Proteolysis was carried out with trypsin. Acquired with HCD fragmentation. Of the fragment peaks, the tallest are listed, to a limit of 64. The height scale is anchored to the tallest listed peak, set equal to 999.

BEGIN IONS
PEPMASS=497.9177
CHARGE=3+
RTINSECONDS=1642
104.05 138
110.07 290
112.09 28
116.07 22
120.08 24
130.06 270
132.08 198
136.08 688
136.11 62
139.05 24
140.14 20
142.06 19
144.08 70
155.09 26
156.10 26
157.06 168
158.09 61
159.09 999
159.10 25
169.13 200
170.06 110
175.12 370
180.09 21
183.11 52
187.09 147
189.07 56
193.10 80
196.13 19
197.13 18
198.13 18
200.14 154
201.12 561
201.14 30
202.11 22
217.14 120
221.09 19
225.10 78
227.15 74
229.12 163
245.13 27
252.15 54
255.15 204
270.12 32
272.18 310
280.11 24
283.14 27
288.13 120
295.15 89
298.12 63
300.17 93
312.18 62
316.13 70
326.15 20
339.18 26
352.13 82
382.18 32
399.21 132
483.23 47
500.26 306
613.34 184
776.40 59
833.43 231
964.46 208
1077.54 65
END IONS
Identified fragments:
104.05: imm. M
110.07: imm. H
112.09: imm. R-NH3
136.08: imm. Y
158.09: y1-NH3
159.09: imm. W
175.12: y1
189.07: internal MG
193.10: internal GY-CO
201.12: a2
217.14: internal LM-CO
221.09: internal GY
225.10: internal SH
229.12: b2
245.13: internal LM
272.18: internal WL-CO
288.13: internal EW-CO
295.15: y2-NH3
298.12: internal EW-H2O
300.17: internal WL
312.18: y2
316.13: internal EW
352.13: internal MGY
382.18: y3-NH3
399.21: y3
483.23: y4-NH3
500.26: y4
613.34: y5
776.40: y6
833.43: y7
964.46: y8
Candidates: {"VEWLMGYLTSHR": "firm"}
Molecular formula: C68H102N18O18S; Calculated mass: 1490.7340 Da; Precursor mass error: -1.8 ppm; Bond coverage: 9 of 11; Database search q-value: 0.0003; Neutral mass: 1490.731 Da; Order taken from the database: V1-E2, W3-L4